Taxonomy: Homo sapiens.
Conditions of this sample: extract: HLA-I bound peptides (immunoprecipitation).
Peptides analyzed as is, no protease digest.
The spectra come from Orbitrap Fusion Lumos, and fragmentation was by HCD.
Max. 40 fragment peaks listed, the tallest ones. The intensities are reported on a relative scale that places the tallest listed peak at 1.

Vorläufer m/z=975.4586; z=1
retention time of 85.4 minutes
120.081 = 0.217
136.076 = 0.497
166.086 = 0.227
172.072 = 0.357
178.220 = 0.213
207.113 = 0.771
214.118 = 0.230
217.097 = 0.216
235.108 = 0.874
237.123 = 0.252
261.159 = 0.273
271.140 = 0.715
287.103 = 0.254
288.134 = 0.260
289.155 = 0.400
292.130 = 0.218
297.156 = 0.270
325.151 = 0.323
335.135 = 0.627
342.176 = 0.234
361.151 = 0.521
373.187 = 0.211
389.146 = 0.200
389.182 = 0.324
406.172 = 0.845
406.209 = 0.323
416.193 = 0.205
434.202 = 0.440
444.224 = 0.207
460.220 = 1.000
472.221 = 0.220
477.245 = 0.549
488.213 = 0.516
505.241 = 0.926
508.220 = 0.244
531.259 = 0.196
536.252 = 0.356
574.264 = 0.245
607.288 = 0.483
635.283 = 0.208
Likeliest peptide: AYGNVFSAF
Match confidence: very high
Elemental formula: C47H62N10O13; Monoisotopic mass: 974.4498 Da; Precursor mass error: +1.6 ppm; Bonds covered: 6 of 8; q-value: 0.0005; Protein match: WD repeat-containing protein 36 (WDR36, Q8NI36); Position in protein: 84-92; Species: Homo sapiens
Fragment matches: 166.086: y1; 237.123: y2; 235.108: b2; 292.130: b3; 406.172: b4; 505.241: b5; 389.146: b4-17; 488.213: b5-17; 635.283: b6-17; 207.113: a2; 477.245: a5; 271.140: internal-GNV; 335.135: internal-YGN; 434.202: internal-YGNV; 120.081: immonium F; 136.076: immonium Y